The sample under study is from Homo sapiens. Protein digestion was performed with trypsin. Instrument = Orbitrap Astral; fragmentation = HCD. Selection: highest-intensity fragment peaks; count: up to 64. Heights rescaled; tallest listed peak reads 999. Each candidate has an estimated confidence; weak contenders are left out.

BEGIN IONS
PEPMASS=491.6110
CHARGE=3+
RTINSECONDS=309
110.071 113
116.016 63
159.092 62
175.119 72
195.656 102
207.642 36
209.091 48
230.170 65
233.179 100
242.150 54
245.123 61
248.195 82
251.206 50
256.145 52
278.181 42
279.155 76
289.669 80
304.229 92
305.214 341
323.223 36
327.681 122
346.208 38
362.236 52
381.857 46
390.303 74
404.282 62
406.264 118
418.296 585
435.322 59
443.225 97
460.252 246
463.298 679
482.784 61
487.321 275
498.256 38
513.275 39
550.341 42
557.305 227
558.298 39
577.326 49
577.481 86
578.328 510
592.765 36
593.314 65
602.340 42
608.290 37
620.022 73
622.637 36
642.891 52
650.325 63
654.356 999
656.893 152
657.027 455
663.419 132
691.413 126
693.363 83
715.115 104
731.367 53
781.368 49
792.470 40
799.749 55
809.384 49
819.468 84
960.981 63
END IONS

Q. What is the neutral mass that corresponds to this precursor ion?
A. Applying (m/z − 1.00728) × 3 yields 1471.811 Da.

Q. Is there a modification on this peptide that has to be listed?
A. Yes, the peptide has a TMTpro tag on the N-terminus and carbamidomethylation on C2.

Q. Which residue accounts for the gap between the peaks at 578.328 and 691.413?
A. That is a gap of 113.085, so it matches leucine or isoleucine (L/I) (residue mass 113.084).

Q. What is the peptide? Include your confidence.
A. [TMTpro]-IC[Carbamidomethyl]LQPPPTSR - secure

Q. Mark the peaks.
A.
175.12: y1 +R
460.25: y4 +PTS
557.31: y5 +P
279.16: y5^2
654.36: y6 +P
327.68: y6^2
418.30: b1 +[TMTpro]-I
578.33: b2 +C[Carbamidomethyl]
691.41: b3 +L
819.47: b4 +Q
245.12: y2-NH3
443.23: y4-NH3
390.30: a1
550.34: a2
663.42: a3
242.15: internal LQ
305.21: cleaved tag

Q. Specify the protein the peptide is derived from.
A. Valine--tRNA ligase (VARS1, P26640), residues 40 to 49.

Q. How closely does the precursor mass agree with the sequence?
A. Against the calculated m/z of 491.6120, the error is -2.0 ppm.